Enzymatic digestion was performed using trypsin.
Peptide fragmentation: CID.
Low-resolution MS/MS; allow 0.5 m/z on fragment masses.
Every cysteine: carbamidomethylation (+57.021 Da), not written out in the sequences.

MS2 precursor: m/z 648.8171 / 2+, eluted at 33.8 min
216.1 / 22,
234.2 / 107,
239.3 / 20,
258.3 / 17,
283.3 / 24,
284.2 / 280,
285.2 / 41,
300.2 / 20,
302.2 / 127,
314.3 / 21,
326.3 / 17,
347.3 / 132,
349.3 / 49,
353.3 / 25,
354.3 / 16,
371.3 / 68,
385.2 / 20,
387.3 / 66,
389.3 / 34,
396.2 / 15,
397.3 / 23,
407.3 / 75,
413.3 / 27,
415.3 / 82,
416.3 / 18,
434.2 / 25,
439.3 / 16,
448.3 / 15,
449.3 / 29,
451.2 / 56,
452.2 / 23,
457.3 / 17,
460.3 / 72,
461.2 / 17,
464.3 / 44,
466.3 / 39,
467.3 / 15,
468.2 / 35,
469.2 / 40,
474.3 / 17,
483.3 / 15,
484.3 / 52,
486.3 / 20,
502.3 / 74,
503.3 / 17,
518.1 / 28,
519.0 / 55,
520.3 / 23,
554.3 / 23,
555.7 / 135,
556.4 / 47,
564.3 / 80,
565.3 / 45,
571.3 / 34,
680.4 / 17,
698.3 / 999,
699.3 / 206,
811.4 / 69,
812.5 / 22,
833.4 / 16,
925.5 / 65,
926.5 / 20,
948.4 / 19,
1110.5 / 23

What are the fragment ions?
y6: 698.3
y6 isotope: 699.3
y10++: 555.7
y7: 811.4
y8: 925.5
y3: 349.3
y4: 464.3
b5-NH3: 469.2
b5-H2O: 468.2
a6: 571.3
y10: 1110.5
y7 isotope: 812.5
a3: 216.1
y8 isotope: 926.5
b9: 948.4

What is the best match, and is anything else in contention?
#1 SVGQNIPHDSSR (prob. 0.99)

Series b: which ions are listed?
b9.

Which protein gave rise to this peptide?
Xanthine dehydrogenase molybdopterin binding subunit (B9G79_06135, A0A1Z3N6T1, Bdellovibrio bacteriovorus), residues 2 to 13.

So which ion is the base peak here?
m/z 698.3 corresponds to y6, i.e. the last 6 residues (PHDSSR), charge 1+.

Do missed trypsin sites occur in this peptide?
No missed cleavages.